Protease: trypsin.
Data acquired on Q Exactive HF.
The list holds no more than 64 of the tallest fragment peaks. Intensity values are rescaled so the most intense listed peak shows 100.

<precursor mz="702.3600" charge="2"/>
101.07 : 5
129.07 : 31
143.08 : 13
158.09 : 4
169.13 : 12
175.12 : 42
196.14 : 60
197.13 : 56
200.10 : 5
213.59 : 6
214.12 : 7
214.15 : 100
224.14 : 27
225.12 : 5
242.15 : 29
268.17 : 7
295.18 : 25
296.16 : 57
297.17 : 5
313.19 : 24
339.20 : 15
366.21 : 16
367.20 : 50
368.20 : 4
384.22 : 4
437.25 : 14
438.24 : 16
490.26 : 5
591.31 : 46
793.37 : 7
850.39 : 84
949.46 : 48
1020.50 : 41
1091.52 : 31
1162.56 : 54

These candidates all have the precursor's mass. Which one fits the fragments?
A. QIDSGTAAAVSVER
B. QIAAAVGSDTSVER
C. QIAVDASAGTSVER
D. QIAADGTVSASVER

Option B, QIAAAVGSDTSVER.

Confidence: very strong
What each peak is: {"175.12": "y1 +R", "490.26": "y4 +SVE", "591.31": "y5 +T", "793.37": "y7 +SD", "850.39": "y8 +G", "949.46": "y9 +V", "1020.50": "y10 +A", "1091.52": "y11 +A", "1162.56": "y12 +A", "242.15": "b2 +QI", "313.19": "b3 +A", "384.22": "b4 +A", "158.09": "y1-17", "224.14": "b2-18", "225.12": "b2-17", "295.18": "b3-18", "296.16": "b3-17", "366.21": "b4-18", "367.20": "b4-17", "437.25": "b5-18", "438.24": "b5-17", "101.07": "a1", "214.15": "a2", "143.08": "int. AA", "214.12": "int. AAA"}